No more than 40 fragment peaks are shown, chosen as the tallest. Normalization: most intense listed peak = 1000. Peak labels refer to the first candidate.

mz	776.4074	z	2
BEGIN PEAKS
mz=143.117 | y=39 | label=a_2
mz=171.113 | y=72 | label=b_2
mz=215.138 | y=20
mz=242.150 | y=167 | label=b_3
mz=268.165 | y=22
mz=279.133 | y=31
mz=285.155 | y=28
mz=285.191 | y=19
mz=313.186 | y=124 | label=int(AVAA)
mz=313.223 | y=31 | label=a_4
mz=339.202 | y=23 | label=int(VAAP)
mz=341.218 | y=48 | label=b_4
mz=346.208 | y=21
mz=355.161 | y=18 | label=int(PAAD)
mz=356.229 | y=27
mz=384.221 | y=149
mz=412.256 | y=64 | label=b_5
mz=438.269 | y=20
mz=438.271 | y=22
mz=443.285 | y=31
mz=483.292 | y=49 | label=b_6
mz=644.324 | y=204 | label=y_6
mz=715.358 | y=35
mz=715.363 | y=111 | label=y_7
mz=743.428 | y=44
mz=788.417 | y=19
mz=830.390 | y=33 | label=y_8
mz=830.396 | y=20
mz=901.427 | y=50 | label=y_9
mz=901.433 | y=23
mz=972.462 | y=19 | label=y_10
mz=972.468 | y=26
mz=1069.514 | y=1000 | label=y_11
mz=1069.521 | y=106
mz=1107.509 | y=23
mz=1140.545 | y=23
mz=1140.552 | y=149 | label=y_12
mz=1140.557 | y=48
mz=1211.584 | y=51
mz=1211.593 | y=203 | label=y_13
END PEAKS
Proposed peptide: AVAVAAPAADAPAAEEK (99%)
Mods: none; Formula: C67H110N18O24; Monoisotopic mass: 1550.7940 Da; Mass error: +4.0 ppm; Bonds covered: 10 of 16; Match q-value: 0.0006; From protein: Large ribosomal subunit protein bL12 (rplL, A0A0V8S033); Organism: Schaalia odontolytica; Specificity: one end was not made by the enzyme

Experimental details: In terms of species, the sample is from Schaalia odontolytica. The sample: material: cell wall; medium: brain heart infusion (BHI) broth; time: 24 h growth; extract: mutanolysin-released cell wall proteins. Peptides were produced with trypsin as the protease. For these measurements the instrument was Orbitrap Fusion.